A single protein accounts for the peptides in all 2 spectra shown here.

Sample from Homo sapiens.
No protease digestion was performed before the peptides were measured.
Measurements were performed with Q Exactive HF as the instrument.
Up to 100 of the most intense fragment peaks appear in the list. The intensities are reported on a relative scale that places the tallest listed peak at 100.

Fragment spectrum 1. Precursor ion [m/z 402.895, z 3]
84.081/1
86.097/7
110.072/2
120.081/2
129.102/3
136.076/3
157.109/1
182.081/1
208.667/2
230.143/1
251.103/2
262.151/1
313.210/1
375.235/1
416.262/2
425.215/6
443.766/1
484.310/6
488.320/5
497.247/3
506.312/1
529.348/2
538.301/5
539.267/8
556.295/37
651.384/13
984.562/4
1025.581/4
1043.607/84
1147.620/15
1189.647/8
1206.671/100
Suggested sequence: RRQDLLSRY (99%)
What each peak is:
  182.081 y1
  425.215 y3
  538.301 y4
  651.384 y5
  313.210 b2
  157.109 b2^2
  556.295 b4
  539.267 b4-NH3
  1206.671 parent
  86.097 imm. L/I
  136.076 imm. Y

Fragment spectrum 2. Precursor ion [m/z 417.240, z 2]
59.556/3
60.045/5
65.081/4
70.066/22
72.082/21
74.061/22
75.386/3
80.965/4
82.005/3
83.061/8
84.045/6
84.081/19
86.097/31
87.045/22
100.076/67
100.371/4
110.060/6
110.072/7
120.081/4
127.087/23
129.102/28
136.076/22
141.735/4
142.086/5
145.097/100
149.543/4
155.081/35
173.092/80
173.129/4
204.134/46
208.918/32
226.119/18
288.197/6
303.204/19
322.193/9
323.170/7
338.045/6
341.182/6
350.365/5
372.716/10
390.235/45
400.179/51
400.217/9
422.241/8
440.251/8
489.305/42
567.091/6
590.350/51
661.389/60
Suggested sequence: ATATVSVGK (99%)
What each peak is:
  204.134 y2
  303.204 y3
  390.235 y4
  489.305 y5
  590.350 y6
  661.389 y7
  173.092 b2
  129.102 y1-H2O
  322.193 y7-H2O^2
  372.716 y8-H2O^2
  155.081 b2-H2O
  226.119 b3-H2O
  145.097 a2
  60.045 imm. S
  72.082 imm. V
  74.061 imm. T
  84.081 imm. K-NH3

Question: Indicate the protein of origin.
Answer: Epiplakin (EPPK1, P58107).